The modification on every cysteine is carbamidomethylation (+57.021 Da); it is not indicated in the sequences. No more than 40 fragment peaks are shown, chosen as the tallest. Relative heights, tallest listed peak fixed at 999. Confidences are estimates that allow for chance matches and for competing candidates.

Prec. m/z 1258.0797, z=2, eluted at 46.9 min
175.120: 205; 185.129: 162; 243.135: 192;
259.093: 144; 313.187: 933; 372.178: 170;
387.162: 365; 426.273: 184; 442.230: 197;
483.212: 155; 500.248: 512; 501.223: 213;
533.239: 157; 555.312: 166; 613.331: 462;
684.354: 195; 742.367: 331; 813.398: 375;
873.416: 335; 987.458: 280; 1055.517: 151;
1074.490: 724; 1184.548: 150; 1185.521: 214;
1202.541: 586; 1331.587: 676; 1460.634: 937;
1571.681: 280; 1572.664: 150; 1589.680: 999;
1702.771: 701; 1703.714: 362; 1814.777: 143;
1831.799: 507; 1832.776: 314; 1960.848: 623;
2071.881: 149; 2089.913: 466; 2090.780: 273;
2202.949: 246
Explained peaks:
- y1 +R, 175.120
- y3 +N[-17.0265]D, 387.162
- y4 +L, 500.248
- y5 +L, 613.331
- y6 +E, 742.367
- y7 +M, 873.416
- y8 +N, 987.458
- y9 +S, 1074.490
- y10 +Q, 1202.541
- y11 +E, 1331.587
- y12 +E, 1460.634
- y13 +E, 1589.680
- y14 +L, 1702.771
- y15 +E, 1831.799
- y16 +E, 1960.848
- y17 +E, 2089.913
- y18 +L, 2202.949
- b2 +IA, 185.129
- b3 +Q, 313.187
- b4 +L, 426.273
- b5 +E, 555.312
- b6 +E, 684.354
- b7 +E, 813.398
- b9 +LE, 1055.517
- y4-NH3, 483.212
- y10-NH3, 1185.521
- y13-H2O, 1571.681
- y13-NH3, 1572.664
- y15-NH3, 1814.777
- y17-H2O, 2071.881
- int LE, 243.135
- int EE, 259.093
- int LEE, 372.178
- int AQLE, 442.230
- int LEEE, 501.223
Call: IAQLEEELEEEQSNMELLN[-17.0265]DR (likely)

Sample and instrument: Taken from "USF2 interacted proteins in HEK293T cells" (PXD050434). Source organism: Homo sapiens. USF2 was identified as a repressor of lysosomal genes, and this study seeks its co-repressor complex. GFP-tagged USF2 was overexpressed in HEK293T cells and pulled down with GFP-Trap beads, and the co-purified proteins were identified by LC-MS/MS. The sample: strain: HEK293T; material: cells; genotype: overexpression of GFP-USF2; treatment: GFP-Trap pull-down (bait GFP-USF2); extract: GFP-Trap eluate. Enzymatic digestion was performed using trypsin. The fragmentation method was HCD, and the measurements were made on Orbitrap Exploris 240.